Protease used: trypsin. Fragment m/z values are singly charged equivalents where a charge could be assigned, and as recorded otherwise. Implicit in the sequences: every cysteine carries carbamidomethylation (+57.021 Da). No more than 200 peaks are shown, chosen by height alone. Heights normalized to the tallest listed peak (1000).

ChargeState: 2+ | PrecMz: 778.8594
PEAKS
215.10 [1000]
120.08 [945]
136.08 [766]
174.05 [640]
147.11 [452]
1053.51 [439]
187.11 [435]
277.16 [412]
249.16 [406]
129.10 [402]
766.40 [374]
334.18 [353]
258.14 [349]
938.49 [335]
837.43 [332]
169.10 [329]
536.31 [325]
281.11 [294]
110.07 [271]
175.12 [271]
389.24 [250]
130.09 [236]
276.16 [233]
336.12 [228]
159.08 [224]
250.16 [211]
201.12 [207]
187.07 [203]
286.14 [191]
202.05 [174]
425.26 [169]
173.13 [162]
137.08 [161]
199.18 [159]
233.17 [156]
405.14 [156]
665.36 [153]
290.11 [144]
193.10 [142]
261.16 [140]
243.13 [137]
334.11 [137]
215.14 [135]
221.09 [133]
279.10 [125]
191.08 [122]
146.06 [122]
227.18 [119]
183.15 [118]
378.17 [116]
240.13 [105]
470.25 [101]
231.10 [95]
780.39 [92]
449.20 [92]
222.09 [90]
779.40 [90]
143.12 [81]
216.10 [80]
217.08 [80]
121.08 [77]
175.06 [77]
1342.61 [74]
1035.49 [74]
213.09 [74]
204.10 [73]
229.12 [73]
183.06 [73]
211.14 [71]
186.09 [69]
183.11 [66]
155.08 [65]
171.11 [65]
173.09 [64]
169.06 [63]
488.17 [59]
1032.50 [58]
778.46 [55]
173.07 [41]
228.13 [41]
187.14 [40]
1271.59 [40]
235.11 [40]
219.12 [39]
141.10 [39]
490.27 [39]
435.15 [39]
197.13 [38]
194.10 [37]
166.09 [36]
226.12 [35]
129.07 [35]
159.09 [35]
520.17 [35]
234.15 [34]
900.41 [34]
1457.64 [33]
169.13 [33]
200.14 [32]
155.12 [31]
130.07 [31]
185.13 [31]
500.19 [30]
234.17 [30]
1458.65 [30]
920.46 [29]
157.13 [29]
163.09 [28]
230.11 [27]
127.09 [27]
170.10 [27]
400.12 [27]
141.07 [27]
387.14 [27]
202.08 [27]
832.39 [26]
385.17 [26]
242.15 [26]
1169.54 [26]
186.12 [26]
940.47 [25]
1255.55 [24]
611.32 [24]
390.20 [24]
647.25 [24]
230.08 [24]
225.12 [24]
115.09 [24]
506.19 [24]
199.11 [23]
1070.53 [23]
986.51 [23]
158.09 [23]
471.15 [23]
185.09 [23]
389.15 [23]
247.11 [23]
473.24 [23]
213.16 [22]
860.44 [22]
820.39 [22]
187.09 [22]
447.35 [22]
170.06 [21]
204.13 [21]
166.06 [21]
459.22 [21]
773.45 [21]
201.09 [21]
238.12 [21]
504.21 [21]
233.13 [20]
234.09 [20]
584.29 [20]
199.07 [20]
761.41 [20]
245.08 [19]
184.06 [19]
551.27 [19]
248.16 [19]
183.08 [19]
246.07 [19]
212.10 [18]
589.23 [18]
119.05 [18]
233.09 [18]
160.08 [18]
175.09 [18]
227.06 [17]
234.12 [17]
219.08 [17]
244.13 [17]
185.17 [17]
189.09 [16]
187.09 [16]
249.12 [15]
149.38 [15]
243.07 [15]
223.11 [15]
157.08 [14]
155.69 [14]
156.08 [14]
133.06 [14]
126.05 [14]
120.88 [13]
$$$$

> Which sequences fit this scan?
  VDAW(diox)DTATEFLEK - fairly confident, 90%

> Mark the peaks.
F immonium 120.08 | F immonium 13C 121.08 | y1-H2O+ 129.10 | y1-NH3+ 130.09 | y1+ 147.11 | W immonium 159.09 | a2+ 187.11 | b2+ 215.10 | b2+ 13C 216.10 | a3+ 258.14 | y2+ 276.16 | b3+ 286.14 | int TEF 378.17 | y3+ 389.24 | int EFL 390.20 | int DAW(diox) 405.14 | int W(diox)DT 435.15 | int ATEF 449.20 | b4+ 504.21 | int AW(diox)DT 506.19 | int DAW(diox)D 520.17 | y4+ 536.31 | y6+ 766.40 | y7+ 837.43 | y8+ 938.49 | y9-H2O+ 1035.49 | y9+ 1053.51 | y10+ 1271.59 | y11+ 1342.61 | y12+ 1457.64

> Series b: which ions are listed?
b2, b3 and b4.

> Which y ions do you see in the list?
y1, y2, y3, y4, y6, y7, y8, y9, y10, y11 and y12.

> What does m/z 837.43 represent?
The peak at m/z 837.43 is the ion y7+, which here means the last 7 residues (ATEFLEK), charge 1+.